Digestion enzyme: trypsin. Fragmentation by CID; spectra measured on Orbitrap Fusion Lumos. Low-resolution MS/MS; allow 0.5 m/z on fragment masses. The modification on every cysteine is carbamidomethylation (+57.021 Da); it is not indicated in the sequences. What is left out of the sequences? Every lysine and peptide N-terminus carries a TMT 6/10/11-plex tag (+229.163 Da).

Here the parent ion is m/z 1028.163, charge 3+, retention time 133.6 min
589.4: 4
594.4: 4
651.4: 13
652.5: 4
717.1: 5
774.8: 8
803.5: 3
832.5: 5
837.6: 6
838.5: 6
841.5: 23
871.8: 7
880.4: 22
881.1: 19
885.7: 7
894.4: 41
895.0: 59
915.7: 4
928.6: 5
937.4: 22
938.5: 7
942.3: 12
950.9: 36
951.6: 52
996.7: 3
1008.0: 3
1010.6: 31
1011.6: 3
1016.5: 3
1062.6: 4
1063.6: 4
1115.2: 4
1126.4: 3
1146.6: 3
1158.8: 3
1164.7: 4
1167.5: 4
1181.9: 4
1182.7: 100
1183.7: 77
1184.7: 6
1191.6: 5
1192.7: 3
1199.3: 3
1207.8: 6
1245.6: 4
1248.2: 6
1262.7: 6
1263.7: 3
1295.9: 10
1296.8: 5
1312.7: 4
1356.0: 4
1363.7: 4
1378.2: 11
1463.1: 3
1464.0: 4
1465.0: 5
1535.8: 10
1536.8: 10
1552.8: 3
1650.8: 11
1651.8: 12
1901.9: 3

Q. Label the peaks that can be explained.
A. y3 +SMK at 594.4, y4 +G at 651.4, y6 +SV at 837.6, y9 +PFT at 1182.7, y10 +L at 1295.9, y12(2+) +DH at 774.8, b3 +VME at 589.4, b6 +GGE at 832.5, b8 +TE at 1062.6, b9 +E at 1191.6, b10 +A at 1262.7, b11 +T at 1363.7, b13 +GD at 1535.8, b14 +D at 1650.8, b15(2+) +H at 894.4, b16(2+) +L at 950.9, y9-H2O at 1164.7, b16-H2O(2+) at 942.3, y4 13C at 652.5, y9 13C at 1183.7, b9 13C at 1192.7, b10 13C at 1263.7, y10 13C at 1296.8, b13 13C at 1536.8, b14 13C at 1651.8

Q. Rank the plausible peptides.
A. VMEGGETEEATGDDHLPFTSVGSMK 0.99

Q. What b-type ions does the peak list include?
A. b3, b6, b8, b9, b10, b11, b13, b14, b15 and b16.